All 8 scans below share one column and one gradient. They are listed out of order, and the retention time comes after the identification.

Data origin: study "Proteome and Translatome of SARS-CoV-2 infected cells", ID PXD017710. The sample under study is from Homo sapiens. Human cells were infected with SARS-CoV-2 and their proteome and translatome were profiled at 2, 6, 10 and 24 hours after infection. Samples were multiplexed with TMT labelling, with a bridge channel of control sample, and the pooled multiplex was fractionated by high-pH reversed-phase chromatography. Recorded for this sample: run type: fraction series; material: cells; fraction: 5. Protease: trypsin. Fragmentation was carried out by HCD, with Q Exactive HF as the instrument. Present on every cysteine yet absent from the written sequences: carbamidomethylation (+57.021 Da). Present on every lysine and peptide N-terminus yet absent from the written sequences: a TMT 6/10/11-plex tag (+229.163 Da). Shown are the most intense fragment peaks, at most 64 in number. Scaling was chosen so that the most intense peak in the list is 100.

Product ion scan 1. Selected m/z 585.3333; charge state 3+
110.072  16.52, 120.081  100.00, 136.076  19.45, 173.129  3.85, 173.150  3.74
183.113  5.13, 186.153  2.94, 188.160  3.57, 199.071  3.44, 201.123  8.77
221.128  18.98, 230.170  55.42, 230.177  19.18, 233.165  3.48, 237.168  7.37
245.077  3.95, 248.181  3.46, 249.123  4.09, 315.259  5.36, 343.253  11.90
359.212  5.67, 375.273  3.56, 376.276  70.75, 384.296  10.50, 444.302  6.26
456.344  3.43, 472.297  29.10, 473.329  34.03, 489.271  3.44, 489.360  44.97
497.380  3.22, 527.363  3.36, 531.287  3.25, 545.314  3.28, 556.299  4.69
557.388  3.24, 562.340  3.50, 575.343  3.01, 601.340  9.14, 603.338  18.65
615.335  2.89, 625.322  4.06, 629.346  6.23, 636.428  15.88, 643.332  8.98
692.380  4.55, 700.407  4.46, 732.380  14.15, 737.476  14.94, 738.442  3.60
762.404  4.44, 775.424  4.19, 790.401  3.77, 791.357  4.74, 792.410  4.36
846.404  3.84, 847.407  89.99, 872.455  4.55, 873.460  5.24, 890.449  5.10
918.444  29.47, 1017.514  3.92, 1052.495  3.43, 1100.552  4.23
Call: LEMEDAVTFLK
Match confidence: 99%
Other contenders: none
Explained peaks: y1 376.28; y2 489.36; y3 636.43; y4 737.48; b1 343.25; b2 472.30; b3 603.34; b4 732.38; b5 847.41; b6 918.44; b7 1017.51; b8-H2O 1100.55; a1 315.26; a2 444.30; a3 575.34; a6 890.45; internal VT-CO 173.13; internal VT-H2O 183.11; internal VT 201.12; internal TF-CO 221.13; internal ED 245.08; internal TF 249.12; F immonium 120.08; intact tag 230.17
RT (min): 122.6

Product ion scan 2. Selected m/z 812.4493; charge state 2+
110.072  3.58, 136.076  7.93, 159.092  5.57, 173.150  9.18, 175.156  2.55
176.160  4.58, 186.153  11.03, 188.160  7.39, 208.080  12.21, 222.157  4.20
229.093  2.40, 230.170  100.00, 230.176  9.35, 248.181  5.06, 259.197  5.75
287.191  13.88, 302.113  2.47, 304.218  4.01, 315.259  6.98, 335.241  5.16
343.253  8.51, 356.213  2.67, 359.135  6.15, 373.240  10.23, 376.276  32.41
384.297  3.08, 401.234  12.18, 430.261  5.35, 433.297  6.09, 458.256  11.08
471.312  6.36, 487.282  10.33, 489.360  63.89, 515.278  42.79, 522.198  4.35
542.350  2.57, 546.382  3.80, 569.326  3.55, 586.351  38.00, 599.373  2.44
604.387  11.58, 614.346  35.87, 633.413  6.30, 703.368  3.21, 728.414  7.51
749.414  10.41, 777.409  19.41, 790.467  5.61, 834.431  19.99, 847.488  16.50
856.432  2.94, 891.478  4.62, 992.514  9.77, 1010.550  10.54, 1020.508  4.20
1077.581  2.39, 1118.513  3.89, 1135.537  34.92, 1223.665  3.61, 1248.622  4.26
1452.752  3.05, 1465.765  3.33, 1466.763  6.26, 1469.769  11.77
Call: GNGGVYGWDLK
Match confidence: 99%
Other contenders: none
Explained peaks: y1 376.28; y2 489.36; y3 604.39; y4 790.47; y5 847.49; y6 1010.55; y9 1223.67; b1 287.19; b2 401.23; b3 458.26; b4 515.28; b5 614.35; b6 777.41; b7 834.43; b8 1020.51; b9 1135.54; b10 1248.62; b9-NH3 1118.51; a1 259.20; a2 373.24; a3 430.26; a4 487.28; a5 586.35; a6 749.41; a8 992.51; internal NGG 229.09; internal WD 302.11; internal GWD 359.14; internal YGWD 522.20; Y immonium 136.08; W immonium 159.09; intact tag 230.17
Probably mixed in: LQAGEYVSLGK [z=2] - y2 433.30; b2 471.31; b3 542.35; y3 546.38; b4 599.37; y4 633.41; b5 728.41; b6 891.48; b8 1077.58
RT (min): 80.2

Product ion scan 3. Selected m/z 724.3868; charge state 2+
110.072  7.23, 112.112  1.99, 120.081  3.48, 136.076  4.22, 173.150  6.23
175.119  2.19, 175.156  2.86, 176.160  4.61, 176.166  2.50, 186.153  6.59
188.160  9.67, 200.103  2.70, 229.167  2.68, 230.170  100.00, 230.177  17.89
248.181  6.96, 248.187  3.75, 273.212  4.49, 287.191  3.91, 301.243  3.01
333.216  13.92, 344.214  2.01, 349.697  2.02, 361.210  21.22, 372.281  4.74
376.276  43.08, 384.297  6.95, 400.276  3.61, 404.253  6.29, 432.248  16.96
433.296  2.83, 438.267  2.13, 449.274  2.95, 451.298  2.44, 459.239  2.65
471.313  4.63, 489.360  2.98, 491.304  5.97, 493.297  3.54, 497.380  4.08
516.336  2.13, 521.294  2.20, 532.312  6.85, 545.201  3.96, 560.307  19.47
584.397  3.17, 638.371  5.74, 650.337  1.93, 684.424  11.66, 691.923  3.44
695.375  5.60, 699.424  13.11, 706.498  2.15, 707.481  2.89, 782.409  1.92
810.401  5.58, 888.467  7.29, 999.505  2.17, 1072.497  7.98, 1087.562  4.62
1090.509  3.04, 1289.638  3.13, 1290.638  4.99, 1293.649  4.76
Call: MAQYSFDK
Match confidence: 99%
Other contenders: none
Explained peaks: y1 376.28; y2 491.30; y3 638.37; y5 888.47; y7 1087.56; b1 361.21; b2 432.25; b3 560.31; b5 810.40; b7 1072.50; y6-NH3 999.51; a1 333.22; a2 404.25; a3 532.31; a5 782.41; F immonium 120.08; Y immonium 136.08; intact tag 230.17
RT (min): 61.9

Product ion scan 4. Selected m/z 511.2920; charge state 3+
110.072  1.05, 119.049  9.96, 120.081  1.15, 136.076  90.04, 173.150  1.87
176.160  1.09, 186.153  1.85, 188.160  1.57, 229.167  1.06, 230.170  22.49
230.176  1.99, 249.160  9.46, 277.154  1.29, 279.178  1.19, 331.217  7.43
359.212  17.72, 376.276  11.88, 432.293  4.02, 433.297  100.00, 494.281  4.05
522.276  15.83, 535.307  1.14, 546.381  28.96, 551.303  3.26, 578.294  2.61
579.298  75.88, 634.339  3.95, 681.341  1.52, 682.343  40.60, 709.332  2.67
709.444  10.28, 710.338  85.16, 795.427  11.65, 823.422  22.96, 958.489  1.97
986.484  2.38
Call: EYGMIYLGK
Match confidence: 99%
Other contenders: none
Explained peaks: y1 376.28; y2 433.30; y3 546.38; y4 709.44; b1 359.21; b2 522.28; b3 579.30; b4 710.34; b5 823.42; b6 986.48; a1 331.22; a2 494.28; a3 551.30; a4 682.34; a5 795.43; a6 958.49; internal IY-CO 249.16; internal IY 277.15; Y immonium 136.08; intact tag 230.17
RT (min): 90.6

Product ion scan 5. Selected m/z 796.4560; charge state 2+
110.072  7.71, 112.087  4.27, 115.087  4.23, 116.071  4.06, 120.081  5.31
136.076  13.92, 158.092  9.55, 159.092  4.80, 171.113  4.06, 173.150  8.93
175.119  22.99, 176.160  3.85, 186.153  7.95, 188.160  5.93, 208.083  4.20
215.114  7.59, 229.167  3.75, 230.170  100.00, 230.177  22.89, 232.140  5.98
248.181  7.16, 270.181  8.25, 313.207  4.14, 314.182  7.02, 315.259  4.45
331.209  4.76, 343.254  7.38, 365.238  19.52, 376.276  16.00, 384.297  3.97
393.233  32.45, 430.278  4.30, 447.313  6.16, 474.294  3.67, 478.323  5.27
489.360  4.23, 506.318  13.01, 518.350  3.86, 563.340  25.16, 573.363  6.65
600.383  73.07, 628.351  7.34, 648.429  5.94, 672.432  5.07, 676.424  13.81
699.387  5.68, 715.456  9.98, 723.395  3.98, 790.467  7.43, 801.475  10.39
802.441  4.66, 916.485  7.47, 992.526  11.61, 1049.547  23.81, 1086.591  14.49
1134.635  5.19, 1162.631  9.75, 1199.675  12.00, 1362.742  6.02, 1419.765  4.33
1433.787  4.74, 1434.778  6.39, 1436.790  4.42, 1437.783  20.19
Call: YLGINSDGLVVGR
Match confidence: 99%
Other contenders: none
Explained peaks: y1 175.12; y2 232.14; y3 331.21; y4 430.28; y6 600.38; y8 802.44; y9 916.49; y11 1086.59; y12 1199.68; b1 393.23; b2 506.32; b3 563.34; b4 676.42; b5 790.47; b7 992.53; b8 1049.55; b9 1162.63; y1-NH3 158.09; y2-NH3 215.11; y3-NH3 314.18; a1 365.24; a2 478.32; a4 648.43; a9 1134.64; internal LG 171.11; internal GLV 270.18; R-NH3 immonium 112.09; Y immonium 136.08; intact tag 230.17
RT (min): 89.8

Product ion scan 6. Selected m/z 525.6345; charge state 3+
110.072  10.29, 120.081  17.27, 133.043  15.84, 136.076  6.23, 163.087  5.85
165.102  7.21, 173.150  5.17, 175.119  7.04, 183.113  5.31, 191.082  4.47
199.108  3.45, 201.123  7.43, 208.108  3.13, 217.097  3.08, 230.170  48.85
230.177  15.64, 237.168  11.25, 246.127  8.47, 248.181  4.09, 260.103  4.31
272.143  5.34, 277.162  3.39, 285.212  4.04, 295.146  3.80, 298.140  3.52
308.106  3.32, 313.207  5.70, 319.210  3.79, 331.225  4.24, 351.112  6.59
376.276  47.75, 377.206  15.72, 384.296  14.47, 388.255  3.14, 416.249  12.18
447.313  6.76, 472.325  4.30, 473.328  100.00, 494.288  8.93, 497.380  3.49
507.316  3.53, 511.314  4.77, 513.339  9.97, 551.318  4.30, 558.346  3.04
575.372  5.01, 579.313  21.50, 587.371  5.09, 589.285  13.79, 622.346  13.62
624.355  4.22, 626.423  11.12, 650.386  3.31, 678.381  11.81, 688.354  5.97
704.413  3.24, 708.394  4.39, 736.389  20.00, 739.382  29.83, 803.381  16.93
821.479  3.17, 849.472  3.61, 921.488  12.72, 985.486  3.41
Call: M(+15.99)PDVDISVPK
Match confidence: 99%
Other contenders: none
Explained peaks: y1 376.28; y2 473.33; y2 2+ 237.17; y8 2+ 551.32; b1 377.21; b3 589.29; b4 688.35; b5 803.38; b4-CH4SO 624.36; b5-CH4SO 739.38; b7-H2O 985.49; intact tag 230.17
RT (min): 71.7

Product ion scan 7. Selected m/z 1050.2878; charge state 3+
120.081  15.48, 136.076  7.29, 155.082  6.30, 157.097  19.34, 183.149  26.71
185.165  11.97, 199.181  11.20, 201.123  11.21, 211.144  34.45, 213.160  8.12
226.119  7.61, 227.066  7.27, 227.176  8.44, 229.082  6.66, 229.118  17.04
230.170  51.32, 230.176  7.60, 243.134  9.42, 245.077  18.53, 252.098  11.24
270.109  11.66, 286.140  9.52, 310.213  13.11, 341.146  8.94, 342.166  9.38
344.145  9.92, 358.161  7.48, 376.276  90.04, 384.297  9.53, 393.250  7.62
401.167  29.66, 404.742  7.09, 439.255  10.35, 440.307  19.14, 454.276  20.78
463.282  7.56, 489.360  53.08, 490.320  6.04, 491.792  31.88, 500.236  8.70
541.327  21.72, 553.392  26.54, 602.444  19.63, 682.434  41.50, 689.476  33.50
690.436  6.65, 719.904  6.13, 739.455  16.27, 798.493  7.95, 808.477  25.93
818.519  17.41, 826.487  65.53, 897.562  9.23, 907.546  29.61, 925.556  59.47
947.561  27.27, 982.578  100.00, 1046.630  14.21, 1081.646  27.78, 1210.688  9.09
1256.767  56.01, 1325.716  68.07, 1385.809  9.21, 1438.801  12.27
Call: PLLEGSVGVEDLVLLEPLVEESLLK
Match confidence: 99%
Other contenders: none
Explained peaks: y1 376.28; y2 489.36; y3 602.44; y4 689.48; y5 818.52; y6 947.56; y7 1046.63; y9 1256.77; y10 1385.81; b2 440.31; b3 553.39; b4 682.43; b5 739.46; b6 826.49; b7 925.56; b8 982.58; b9 1081.65; b10 1210.69; b11 1325.72; b12 1438.80; b6-H2O 808.48; b7-H2O 907.55; a6 798.49; a7 897.56; internal VG 157.10; internal PL-CO 183.15; internal LV-CO 185.17; internal LL-CO 199.18; internal SL 201.12; internal PL 211.14; internal LV 213.16; internal ED-H2O 227.07; internal LL 227.18; internal VE 229.12; internal LE 243.13; internal ED 245.08; internal GVE 286.14; internal PLV 310.21; internal VED 344.15; internal EDL 358.16; internal GVED 401.17; internal EPLV 439.26; intact tag 230.17
RT (min): 129.0

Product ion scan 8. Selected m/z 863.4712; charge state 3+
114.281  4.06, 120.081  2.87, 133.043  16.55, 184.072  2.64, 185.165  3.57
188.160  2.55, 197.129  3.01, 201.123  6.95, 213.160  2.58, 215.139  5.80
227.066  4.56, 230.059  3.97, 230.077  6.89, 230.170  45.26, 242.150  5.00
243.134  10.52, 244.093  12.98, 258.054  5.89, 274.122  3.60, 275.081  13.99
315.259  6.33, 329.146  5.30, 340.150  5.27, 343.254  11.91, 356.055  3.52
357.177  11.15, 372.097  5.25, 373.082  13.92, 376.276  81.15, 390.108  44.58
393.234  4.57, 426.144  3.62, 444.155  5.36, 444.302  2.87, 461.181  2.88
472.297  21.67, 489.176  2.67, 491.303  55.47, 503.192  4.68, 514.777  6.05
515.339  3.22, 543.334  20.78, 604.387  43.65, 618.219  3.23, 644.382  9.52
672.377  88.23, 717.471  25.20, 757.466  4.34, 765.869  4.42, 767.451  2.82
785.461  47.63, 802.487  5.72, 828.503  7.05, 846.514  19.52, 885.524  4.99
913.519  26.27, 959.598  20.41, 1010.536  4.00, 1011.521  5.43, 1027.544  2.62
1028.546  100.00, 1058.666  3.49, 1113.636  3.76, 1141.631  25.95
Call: IEAELQDICNDVLELLDK
Match confidence: 99%
Other contenders: none
Explained peaks: y1 376.28; y2 491.30; y3 604.39; y4 717.47; y5 846.51; y6 959.60; y7 1058.67; b1 343.25; b2 472.30; b3 543.33; b4 672.38; b5 785.46; b6 913.52; b7 1028.55; b8 1141.63; y5-H2O 828.50; b5-H2O 767.45; b7-H2O 1010.54; b7-NH3 1011.52; a1 315.26; a2 444.30; a3 515.34; a4 644.38; a5 757.47; a6 885.52; a8 1113.64; internal VL-CO 185.17; internal VL 213.16; internal EL-CO 215.14; internal ND 230.08; internal LQ 242.15; internal EL 243.13; internal QD 244.09; internal IC 274.12; internal CN 275.08; internal NDV 329.15; internal LQD 357.18; internal CND 390.11; internal CNDV 489.18; internal DICN 503.19; C(cam) immonium 133.04; intact tag 230.17
RT (min): 129.0